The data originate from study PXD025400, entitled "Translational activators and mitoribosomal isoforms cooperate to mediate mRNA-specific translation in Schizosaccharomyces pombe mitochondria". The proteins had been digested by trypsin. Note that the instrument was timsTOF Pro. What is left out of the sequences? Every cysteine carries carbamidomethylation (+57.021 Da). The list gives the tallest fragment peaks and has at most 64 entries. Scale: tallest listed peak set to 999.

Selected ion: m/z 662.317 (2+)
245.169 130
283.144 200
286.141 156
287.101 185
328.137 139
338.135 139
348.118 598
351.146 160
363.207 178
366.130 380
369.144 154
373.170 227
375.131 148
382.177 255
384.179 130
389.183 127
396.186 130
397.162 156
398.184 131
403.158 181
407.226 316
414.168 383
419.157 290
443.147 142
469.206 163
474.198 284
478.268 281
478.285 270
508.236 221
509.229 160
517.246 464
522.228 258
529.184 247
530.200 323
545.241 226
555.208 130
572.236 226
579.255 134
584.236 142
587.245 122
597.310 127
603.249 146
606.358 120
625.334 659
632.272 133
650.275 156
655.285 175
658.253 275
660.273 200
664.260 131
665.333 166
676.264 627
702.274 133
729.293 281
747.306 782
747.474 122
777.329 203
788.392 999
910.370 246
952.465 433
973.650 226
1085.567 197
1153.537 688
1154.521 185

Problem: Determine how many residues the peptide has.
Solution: Its length is 11 residues.

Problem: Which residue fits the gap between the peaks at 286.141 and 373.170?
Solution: It works out to 87.029, which fits serine (S) (residue mass 87.032).

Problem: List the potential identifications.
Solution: AVDSYYFAYPK
ID confidence: 99%

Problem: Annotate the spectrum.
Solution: 286.14 = b3 | 348.12 = int(DSY-H2O) | 366.13 = int(DSY) | 373.17 = b4 | 382.18 = int(YFA) | 407.23 = y3 | 414.17 = int(SYY) | 478.27 = y4 | 545.24 = int(YYFA) | 625.33 = y5 | 788.39 = y6 | 1153.54 = y9

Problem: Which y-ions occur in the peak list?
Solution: y3, y4, y5, y6 and y9.

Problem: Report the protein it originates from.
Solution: TPR repeat-containing protein P27G11.02 (SPAP27G11.02, Q9P7N6), residues 269 to 279.